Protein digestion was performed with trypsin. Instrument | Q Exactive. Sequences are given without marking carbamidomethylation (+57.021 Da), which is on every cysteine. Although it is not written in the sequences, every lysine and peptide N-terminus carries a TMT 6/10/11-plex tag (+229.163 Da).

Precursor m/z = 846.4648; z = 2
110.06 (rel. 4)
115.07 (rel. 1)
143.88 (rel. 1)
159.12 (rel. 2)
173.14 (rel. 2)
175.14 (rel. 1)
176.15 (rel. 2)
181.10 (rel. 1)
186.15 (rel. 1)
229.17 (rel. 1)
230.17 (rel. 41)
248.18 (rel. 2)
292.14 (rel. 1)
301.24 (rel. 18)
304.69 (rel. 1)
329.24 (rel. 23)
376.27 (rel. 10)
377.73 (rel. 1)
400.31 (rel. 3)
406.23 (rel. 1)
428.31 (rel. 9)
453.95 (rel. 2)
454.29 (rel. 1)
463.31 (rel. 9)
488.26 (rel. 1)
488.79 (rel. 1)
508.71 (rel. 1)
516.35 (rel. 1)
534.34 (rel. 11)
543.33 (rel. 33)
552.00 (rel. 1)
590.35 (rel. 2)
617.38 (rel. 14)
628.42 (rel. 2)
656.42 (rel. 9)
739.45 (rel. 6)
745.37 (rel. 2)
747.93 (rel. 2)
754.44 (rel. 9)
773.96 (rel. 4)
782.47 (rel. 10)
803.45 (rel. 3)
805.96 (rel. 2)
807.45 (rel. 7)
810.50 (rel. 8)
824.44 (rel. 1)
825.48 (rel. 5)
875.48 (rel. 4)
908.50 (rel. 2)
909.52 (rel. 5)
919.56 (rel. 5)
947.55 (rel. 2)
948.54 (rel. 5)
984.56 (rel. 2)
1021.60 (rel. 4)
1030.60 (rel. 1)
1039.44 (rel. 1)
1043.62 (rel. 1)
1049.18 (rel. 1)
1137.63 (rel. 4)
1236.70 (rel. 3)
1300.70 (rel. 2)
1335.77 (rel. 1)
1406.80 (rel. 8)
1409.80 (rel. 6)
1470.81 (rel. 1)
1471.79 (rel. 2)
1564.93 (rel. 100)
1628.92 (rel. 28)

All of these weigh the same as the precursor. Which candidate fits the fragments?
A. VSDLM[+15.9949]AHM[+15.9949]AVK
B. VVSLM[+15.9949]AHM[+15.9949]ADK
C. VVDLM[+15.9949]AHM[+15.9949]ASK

Answer: C
Matched b and y ions stand at 2 for A, 4 for B and 8 for C.

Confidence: 0.99
Peak labels: 230.17 = tag ion | 301.24 = a1 | 329.24 = b1 | 376.27 = y1 | 400.31 = a2 | 428.31 = b2 | 463.31 = y2 | 534.34 = y3 | 543.33 = b3 | 617.38 = y4-CH4SO | 628.42 = a4 | 656.42 = b4 | 739.45 = b5-CH4SO | 754.44 = y5-CH4SO | 803.45 = b5 | 810.50 = b6-CH4SO | 825.48 = y6-CH4SO | 947.55 = b7-CH4SO